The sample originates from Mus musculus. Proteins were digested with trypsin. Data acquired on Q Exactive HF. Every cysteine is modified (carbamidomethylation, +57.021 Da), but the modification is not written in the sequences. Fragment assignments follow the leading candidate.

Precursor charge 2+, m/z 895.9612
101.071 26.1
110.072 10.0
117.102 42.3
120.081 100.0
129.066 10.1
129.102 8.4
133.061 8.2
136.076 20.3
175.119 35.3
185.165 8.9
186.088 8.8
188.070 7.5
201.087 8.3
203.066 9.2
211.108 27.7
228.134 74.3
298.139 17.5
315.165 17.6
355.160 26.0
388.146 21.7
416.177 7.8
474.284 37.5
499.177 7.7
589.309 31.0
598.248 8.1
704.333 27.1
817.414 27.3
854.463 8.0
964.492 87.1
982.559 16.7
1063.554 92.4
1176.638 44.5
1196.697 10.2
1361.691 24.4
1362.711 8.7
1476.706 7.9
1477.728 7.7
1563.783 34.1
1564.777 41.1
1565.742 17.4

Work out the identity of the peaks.
101.071 Imm-Q, 120.081 Imm-F, 175.119 y1, 186.088 internal GQ, 203.066 internal SD, 211.108 b2-NH3, 228.134 b2, 298.139 b3-NH3, 315.165 b3, 388.146 internal QSDG, 474.284 y3, 589.309 y4, 598.248 b6-NH3, 704.333 y5, 817.414 y6, 964.492 y7, 1063.554 y8, 1176.638 y9, 1563.783 y13, 1564.777 y13 M+1

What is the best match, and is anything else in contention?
{"VQSDGQIVFIDDWIR": "very strong"}

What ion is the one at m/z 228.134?
The m/z 228.134 peak is b2, meaning the first 2 residues (VQ), charge 1+.